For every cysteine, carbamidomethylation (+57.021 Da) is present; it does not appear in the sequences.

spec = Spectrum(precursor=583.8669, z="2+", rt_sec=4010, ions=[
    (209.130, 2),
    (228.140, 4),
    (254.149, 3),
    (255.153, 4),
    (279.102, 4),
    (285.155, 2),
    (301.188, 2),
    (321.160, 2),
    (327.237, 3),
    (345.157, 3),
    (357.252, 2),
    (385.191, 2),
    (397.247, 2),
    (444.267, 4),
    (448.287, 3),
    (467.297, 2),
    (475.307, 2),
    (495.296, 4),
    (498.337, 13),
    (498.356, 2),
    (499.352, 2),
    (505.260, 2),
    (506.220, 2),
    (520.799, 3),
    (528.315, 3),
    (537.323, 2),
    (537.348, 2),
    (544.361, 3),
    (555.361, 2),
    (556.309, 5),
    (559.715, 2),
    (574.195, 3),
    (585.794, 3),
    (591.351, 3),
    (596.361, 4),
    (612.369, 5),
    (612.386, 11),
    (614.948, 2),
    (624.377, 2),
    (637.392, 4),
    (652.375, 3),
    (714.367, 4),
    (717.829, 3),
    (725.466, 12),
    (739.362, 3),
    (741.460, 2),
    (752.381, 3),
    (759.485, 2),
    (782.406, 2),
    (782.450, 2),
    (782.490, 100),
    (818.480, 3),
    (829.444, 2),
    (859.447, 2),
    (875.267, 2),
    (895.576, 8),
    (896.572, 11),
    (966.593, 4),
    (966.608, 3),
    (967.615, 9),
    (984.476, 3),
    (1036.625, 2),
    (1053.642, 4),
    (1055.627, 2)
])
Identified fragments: 498.337 (y4); 612.386 (y5); 725.466 (y6); 1053.642 (y9); 555.361 (b5); 782.490 (b7); 1036.625 (y9-NH3); 537.348 (b5-H2O); 652.375 (b6-NH3); 301.188 (a3)
ID: LQSLLNLPLR
Est. probability: 0.90
Modified residues: none
Elemental formula: C53H95N15O14
Calculated monoisotopic mass: 1165.7183 Da
Share of listed intensity explained: 47%
Bonds covered: 5 of 9
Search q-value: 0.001
Neutral mass: 1165.719 Da
Order taken from the database: Q2-L4, P8-R10

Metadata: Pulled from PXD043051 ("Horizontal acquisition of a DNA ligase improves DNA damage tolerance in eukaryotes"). Derived from Adineta vaga. The sample: material: whole animal soluble protein extract. The proteins underwent trypsin digestion. The instrument used was timsTOF Pro.